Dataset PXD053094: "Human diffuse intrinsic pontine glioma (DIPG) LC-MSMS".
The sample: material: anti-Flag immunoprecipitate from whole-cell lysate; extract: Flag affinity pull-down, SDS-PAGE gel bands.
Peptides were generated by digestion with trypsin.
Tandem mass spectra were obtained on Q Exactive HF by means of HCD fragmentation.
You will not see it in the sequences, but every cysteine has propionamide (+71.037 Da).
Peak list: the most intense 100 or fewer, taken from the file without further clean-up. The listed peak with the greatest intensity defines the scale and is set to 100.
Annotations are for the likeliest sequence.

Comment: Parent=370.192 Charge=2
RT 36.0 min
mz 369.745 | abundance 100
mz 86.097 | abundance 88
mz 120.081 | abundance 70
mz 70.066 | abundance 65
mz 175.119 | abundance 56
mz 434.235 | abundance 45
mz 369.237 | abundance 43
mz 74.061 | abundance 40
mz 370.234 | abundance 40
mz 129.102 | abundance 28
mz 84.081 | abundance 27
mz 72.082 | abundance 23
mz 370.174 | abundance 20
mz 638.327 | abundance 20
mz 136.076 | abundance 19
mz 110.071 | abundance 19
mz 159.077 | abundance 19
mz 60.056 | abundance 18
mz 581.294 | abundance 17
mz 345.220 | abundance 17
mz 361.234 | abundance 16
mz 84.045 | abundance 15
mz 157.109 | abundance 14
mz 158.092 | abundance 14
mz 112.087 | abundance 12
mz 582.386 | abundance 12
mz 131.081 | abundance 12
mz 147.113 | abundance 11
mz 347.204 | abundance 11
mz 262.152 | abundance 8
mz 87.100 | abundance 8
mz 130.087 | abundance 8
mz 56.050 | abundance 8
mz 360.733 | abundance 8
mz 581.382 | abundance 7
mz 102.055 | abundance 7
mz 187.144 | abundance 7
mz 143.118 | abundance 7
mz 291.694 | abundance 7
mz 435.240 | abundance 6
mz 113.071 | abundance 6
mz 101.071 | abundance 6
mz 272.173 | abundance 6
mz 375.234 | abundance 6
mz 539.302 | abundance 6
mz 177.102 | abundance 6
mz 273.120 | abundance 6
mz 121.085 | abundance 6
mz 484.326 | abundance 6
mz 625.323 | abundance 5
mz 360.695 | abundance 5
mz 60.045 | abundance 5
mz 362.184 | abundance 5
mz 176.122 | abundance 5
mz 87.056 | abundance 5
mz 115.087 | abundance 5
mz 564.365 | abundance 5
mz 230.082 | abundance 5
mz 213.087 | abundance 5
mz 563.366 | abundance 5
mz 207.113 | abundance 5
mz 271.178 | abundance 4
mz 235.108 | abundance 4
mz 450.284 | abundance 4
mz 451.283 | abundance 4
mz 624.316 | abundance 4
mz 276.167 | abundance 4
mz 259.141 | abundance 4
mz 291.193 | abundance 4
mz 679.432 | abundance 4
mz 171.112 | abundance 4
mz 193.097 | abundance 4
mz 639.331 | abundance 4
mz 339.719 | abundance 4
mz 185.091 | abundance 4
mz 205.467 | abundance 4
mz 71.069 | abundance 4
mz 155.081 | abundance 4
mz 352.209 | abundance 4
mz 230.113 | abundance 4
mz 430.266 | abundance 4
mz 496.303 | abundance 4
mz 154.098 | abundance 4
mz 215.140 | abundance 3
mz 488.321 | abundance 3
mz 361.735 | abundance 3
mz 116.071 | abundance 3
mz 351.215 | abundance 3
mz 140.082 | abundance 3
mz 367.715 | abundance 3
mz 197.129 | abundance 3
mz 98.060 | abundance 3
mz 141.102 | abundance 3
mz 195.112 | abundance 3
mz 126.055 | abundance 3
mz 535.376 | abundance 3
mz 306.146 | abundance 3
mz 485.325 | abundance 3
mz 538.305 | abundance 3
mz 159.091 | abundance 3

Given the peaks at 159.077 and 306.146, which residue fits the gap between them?
The spacing of 147.069 matches phenylalanine (F), whose residue mass is 147.068.

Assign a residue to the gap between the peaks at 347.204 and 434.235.
Delta = 87.031; match: serine (S) (residue mass 87.032).

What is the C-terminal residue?
R (arginine).

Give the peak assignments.
175.119 y1; 276.167 y2; 347.204 y3; 434.235 y4; 638.327 y6; 159.077 b2; 306.146 b3; 157.109 y1-18; 158.092 y1-17; 259.141 y2-17; 74.061 a1; 131.081 a2; 60.045 S immonium; 112.087 R-17 immonium; 120.081 F immonium; 121.085 F immonium 13C; 176.122 y1 13C; 435.240 y4 13C; 639.331 y6 13C

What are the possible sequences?
TGFSATR (high, 99%)

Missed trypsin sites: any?
Count: 0.

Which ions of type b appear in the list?
b2 and b3.

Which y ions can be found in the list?
y1, y2, y3, y4 and y6.